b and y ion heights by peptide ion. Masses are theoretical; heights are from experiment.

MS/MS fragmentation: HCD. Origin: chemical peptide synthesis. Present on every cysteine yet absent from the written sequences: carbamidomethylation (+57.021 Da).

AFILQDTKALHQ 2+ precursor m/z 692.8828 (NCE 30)
147.0764 = 39 y_1
219.1128 = 100 b_2
284.1353 = 48 y_2
332.1969 = 87 b_3
397.2194 = 11 y_3
445.2809 = 13 b_4
468.2565 = 16 y_4
470.7460 = 12 y_8^2
527.2880 = 36 y_9^2
573.3395 = 3 b_5
583.8300 = 35 y_10^2
596.3515 = 9 y_5
619.8482 = 13 b_11^2
657.3643 = 15 y_11^2
688.3665 = 3 b_6
697.3992 = 25 y_6
789.4141 = 2 b_7
812.4261 = 44 y_7
917.5091 = 2 b_8
940.4847 = 42 y_8
988.5462 = 8 b_9
1053.5687 = 49 y_9
1101.6302 = 15 b_10
1166.6528 = 11 y_10
1238.6892 = 5 b_11

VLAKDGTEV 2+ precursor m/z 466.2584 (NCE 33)
118.0863 = 87 y_1
213.1598 = 52 b_2
247.1288 = 5 y_2
284.1969 = 6 b_3
348.1765 = 4 y_3
520.2249 = 18 y_5
527.3188 = 4 b_5
648.3199 = 29 y_6
685.3879 = 11 b_7
719.3570 = 100 y_7
814.4305 = 25 b_8
832.4411 = 26 y_8

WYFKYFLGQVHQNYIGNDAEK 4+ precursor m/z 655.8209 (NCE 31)
147.1128 = 41 y_1
347.1925 = 17 y_3
350.1499 = 9 b_2
462.2195 = 5 y_4
463.2249 = 4 y_12^3
497.2183 = 5 b_3
533.2698 = 30 b_12^3
576.2624 = 10 y_5
633.2839 = 100 y_6
644.7994 = 17 y_11^2
708.6885 = 9 y_18^3
735.3719 = 7 b_11^2
746.3679 = 33 y_7
757.7113 = 6 y_19^3
786.8737 = 43 y_14^2
788.3766 = 13 b_5
799.4012 = 9 b_12^2
812.0657 = 8 y_20^3
825.3903 = 6 b_20^3
843.4157 = 27 y_15^2
856.4226 = 22 b_13^2
909.4312 = 14 y_8
916.9500 = 14 y_16^2
935.4450 = 13 b_6
937.9543 = 7 b_14^2
998.4816 = 21 y_17^2
1062.5291 = 7 y_18^2
1151.5327 = 10 y_10
1288.5917 = 6 y_11

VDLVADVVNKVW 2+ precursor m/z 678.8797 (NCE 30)
205.0972 = 53 y_1
215.1026 = 30 b_2
328.1867 = 100 b_3
427.2551 = 22 b_4
432.2605 = 10 y_3
546.3035 = 21 y_4
613.3192 = 17 b_6
645.3719 = 16 y_5
712.3876 = 23 b_7
859.4672 = 15 y_7
930.5043 = 40 y_8
1053.5939 = 17 b_10
1152.6624 = 32 b_11

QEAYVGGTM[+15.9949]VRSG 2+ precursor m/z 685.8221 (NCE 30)
258.1085 = 27 b_2
319.1725 = 6 y_3
329.1456 = 30 b_3
418.2408 = 2 y_4
440.2213 = 4 y_9^2
492.2089 = 14 b_4
521.7529 = 2 y_10^2
565.2762 = 2 y_5
591.2773 = 4 b_5
666.3239 = 4 y_6
723.3454 = 16 y_7
780.3669 = 100 y_8
879.4353 = 47 y_9
1042.4987 = 22 y_10
1113.5358 = 23 y_11
1242.5784 = 2 y_12

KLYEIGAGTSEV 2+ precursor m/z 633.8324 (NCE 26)
118.0863 = 42 y_1
242.1863 = 38 b_2
247.1288 = 16 y_2
334.1609 = 32 y_3
405.2496 = 23 b_3
467.2556 = 13 b_9^2
492.2300 = 12 y_5
534.2922 = 30 b_4
620.2886 = 51 y_7
647.3763 = 100 b_5
704.3978 = 18 b_6
733.3727 = 23 y_8
775.4349 = 69 b_7
832.4564 = 44 b_8
933.5040 = 83 b_9
1020.5360 = 80 b_10
1149.5786 = 94 b_11

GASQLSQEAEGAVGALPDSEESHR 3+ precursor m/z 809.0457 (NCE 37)
129.0659 = 10 b_2
175.1190 = 15 y_1
216.0979 = 26 b_3
312.1779 = 4 y_2
344.1565 = 5 b_4
372.6672 = 1 y_6^2
399.2099 = 10 y_3
430.1807 = 1 y_7^2
457.2405 = 6 b_5
478.7070 = 19 y_8^2
528.2525 = 10 y_4
535.2491 = 3 y_9^2
544.2725 = 2 b_6
648.8126 = 1 y_12^2
657.2951 = 5 y_5
744.3271 = 40 y_6
801.3737 = 2 b_8
859.3541 = 15 y_7
872.4108 = 2 b_9
956.4068 = 100 y_8
1001.4534 = 2 b_10
1058.4749 = 3 b_11
1069.4908 = 13 y_9
1129.5120 = 4 b_12
1140.5280 = 9 y_10
1197.5494 = 30 y_11
1296.6179 = 9 y_12
1367.6550 = 2 y_13
1424.6764 = 6 y_14
1553.7190 = 2 y_15
1624.7561 = 2 y_16

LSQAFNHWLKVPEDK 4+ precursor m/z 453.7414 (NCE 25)
147.1128 = 8 y_1
201.1234 = 27 b_2
244.6212 = 18 y_4^2
262.1397 = 32 y_2
294.1554 = 5 y_5^2
358.2029 = 3 y_6^2
384.5451 = 1 y_9^3
391.1823 = 1 y_3
399.6983 = 3 b_7^2
400.2191 = 3 b_4
471.5822 = 11 y_11^3
488.2351 = 51 y_4
495.2613 = 23 y_12^3
507.7846 = 8 y_8^2
537.9474 = 19 y_13^3
549.2800 = 35 b_9^2
555.9510 = 11 b_14^3
566.9581 = 100 y_14^3
576.3140 = 8 y_9^2
587.3035 = 11 y_5
633.3355 = 14 y_10^2
706.8697 = 32 y_11^2
715.3985 = 8 y_6
742.3882 = 99 y_12^2
798.3893 = 8 b_7
828.4825 = 3 y_7
984.4686 = 1 b_8
1014.5618 = 3 y_8
1097.5527 = 3 b_9

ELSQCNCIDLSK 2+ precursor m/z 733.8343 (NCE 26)
147.1128 = 17 y_1
234.1448 = 60 y_2
243.1339 = 27 b_2
330.1660 = 6 b_3
347.2289 = 26 y_3
458.2245 = 4 b_4
462.2558 = 61 y_4
505.2257 = 12 y_8^2
569.2550 = 26 y_9^2
575.3399 = 19 y_5
612.7710 = 64 y_10^2
618.2552 = 3 b_5
669.3130 = 7 y_11^2
732.2981 = 1 b_6
735.3705 = 28 y_6
849.4135 = 54 y_7
892.3287 = 3 b_7
1005.4128 = 3 b_8
1009.4442 = 100 y_8
1137.5027 = 18 y_9
1224.5348 = 58 y_10
1233.5238 = 3 b_10

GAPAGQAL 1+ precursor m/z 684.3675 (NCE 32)
132.1019 = 5 y_1
203.1390 = 8 y_2
226.1186 = 28 b_3
297.1557 = 10 b_4
354.1772 = 70 b_5
482.2358 = 14 b_6
553.2729 = 16 b_7
556.3090 = 100 y_6

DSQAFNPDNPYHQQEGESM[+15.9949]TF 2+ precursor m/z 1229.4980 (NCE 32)
166.0863 = 6 y_1
203.0663 = 8 b_2
267.1339 = 17 y_2
331.1248 = 49 b_3
402.1619 = 100 b_4
414.1693 = 12 y_3
501.2014 = 7 y_4
549.2303 = 22 b_5
605.2457 = 2 y_10^2
663.2733 = 12 b_6
687.2654 = 2 y_6
760.3260 = 3 b_7
816.3080 = 3 y_7
875.3530 = 2 b_8
898.3651 = 3 y_15^2
944.3666 = 4 y_8
955.3865 = 2 y_16^2
989.3959 = 2 b_9
1072.4252 = 2 y_9
1209.4841 = 6 y_10
1386.5709 = 2 b_12
1469.6002 = 2 y_12